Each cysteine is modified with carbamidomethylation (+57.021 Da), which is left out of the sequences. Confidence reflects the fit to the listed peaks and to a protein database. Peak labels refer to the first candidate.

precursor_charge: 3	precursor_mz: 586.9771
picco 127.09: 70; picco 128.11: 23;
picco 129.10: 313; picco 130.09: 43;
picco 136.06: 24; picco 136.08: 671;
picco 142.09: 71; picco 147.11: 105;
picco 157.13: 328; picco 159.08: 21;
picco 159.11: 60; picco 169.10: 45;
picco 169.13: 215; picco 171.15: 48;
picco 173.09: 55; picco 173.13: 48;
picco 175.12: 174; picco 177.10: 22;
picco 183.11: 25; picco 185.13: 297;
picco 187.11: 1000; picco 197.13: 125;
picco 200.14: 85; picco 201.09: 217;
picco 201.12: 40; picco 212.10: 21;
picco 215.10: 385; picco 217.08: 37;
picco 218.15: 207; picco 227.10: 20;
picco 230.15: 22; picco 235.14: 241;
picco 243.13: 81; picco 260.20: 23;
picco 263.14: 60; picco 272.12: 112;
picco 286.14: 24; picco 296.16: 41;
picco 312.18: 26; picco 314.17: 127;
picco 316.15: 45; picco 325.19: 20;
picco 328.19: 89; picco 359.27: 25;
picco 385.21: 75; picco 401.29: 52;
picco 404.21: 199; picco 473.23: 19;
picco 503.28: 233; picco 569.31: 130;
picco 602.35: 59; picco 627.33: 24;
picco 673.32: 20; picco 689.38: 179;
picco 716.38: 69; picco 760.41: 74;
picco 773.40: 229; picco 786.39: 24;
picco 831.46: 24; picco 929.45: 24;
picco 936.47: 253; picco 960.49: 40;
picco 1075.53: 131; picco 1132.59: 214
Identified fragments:
m/z 175.12: y_1 +R
m/z 312.18: y_2 +H
m/z 569.31: y_5 +GSL
m/z 716.38: y_6 +F
m/z 773.40: y_7 +G
m/z 936.47: y_8 +Y
m/z 1132.59: y_10 +PV
m/z 185.13: b_2 +LA
m/z 314.17: b_3 +E
m/z 385.21: b_4 +A
m/z 627.33: b_6 +LE
m/z 296.16: b_3-H2O
m/z 157.13: a_2
m/z 272.12: AEA internal
m/z 136.08: Y immonium
Possible sequences: {"LAEALEPVYGFGSLHR": 0.99}
Modifications: none | Elemental formula: C81H123N21O23 | Calculated monoisotopic mass: 1757.9101 Da | Error: -0.3 ppm | Intensity explained: 36% | Bonds covered: 10 of 15 | Precursor neutral mass: 1757.909 Da
Likely also present: DVLGTAKDEAASVVGEAK, 3+, precursor 587.31. Ions: y_1 147.11, b_2 215.10, y_2 218.15, b_3 328.19, y_4 404.21, y_5 503.28, y_6 602.35, y_7 689.38, y_9 831.46, b_9 929.45, y_10 960.49, y_11 1075.53

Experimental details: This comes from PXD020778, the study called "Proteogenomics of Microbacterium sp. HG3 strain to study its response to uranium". The sample is from Microbacterium sp. Digestion enzyme: trypsin. Instrument: Q Exactive HF.